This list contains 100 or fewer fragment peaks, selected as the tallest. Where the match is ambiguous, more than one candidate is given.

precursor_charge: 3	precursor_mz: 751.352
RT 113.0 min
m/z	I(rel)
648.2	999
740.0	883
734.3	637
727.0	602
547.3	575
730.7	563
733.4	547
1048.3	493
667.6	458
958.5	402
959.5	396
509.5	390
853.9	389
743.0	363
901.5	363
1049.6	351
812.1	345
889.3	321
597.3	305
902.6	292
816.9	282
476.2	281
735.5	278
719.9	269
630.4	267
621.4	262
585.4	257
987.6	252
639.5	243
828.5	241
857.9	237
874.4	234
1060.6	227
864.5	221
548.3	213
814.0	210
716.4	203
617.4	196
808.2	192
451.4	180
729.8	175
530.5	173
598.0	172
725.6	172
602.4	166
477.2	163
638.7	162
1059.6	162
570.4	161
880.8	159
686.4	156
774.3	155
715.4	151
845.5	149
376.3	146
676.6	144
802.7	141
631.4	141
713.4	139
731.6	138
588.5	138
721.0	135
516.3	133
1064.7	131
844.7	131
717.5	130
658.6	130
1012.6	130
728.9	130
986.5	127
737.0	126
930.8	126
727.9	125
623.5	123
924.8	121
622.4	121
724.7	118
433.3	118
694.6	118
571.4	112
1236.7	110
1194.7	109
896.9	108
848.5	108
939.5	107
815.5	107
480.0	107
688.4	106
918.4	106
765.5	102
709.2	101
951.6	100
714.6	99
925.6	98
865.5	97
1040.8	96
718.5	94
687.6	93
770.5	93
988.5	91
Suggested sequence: (tmt)-DDGISFSNQTGPAWAGS(fo)ER, good
Calculated monoisotopic mass: 2251.0344 Da
Share of listed intensity explained: 28%
Bonds covered: 10 of 18
Source protein: Eukaryotic translation initiation factor 2 subunit 2 (EIF2S2, P20042)
Protein's organism: Homo sapiens
Measured neutral mass: 2251.034 Da
Interpreted peaks: 476.2 (y4+), 480.0 (y9++), 530.5 (y10++), 547.3 (y5+), 548.3 (y5+ iso1), 597.3 (b9++), 630.4 (b4+), 631.4 (b4+ iso1), 648.2 (b10++), 676.6 (b11++), 733.4 (y6+), 812.1 (y15++), 853.9 (b14++), 864.5 (b6+), 865.5 (b6+ iso1), 889.3 (b15++), 896.9 (y17++), 901.5 (y8+), 951.6 (b7+), 958.5 (y9+), 1059.6 (y10+)

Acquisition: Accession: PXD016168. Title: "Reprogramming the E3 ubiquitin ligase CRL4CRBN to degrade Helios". Sample from Homo sapiens. Experimental condition: run type: fraction series; strain: Jurkat; material: cells; health: T-cell acute lymphoblastic leukemia cell line; time: 4 hours; tmt channels: vehicle (DMSO) x3, ALV1 1 µM, ALV2 1 µM; fraction: 13. For digestion, trypsin was used. Mass spectrometer Orbitrap Fusion Lumos, fragmentation CID. Fragment tolerance: 0.5 m/z.